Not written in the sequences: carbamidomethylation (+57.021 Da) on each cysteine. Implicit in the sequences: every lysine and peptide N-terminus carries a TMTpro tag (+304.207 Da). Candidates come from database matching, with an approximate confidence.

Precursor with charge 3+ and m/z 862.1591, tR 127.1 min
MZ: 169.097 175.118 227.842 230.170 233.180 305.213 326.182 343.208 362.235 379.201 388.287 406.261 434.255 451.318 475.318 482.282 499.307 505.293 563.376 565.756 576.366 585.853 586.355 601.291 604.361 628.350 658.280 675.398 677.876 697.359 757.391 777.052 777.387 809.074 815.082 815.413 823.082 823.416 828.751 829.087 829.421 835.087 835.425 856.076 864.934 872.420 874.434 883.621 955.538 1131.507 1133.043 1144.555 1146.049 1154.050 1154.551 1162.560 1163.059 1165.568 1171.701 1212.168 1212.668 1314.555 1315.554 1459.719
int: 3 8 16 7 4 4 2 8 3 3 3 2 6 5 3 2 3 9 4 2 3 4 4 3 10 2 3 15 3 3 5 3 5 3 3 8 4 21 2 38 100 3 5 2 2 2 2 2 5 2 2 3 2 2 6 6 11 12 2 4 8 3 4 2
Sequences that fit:
  EAVAPVQEESDLEKK, firm
PTMs: only the fixed ones | Precursor mass error: -0.9 ppm | Intensity explained: 16% | Species: Homo sapiens | Neutral mass: 2583.455 Da | Order taken from the database: P5-D11, L12-E13
Peak labels:
451.318,y1
883.621,y2
563.376,y4^2
955.538,y11^2
434.255,b1
505.293,b2
604.361,b3
675.398,b4
1459.719,b11
586.355,b3-18
406.261,a1
576.366,a3
305.213,cleaved tag

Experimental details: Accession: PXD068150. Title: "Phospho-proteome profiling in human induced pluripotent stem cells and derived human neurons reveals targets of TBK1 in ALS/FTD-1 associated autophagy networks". The specimen is from Homo sapiens. Recorded for this sample: method: TMTpro 18-plex, Orbitrap HCD MS2. enzyme=trypsin. Dissociation method: HCD.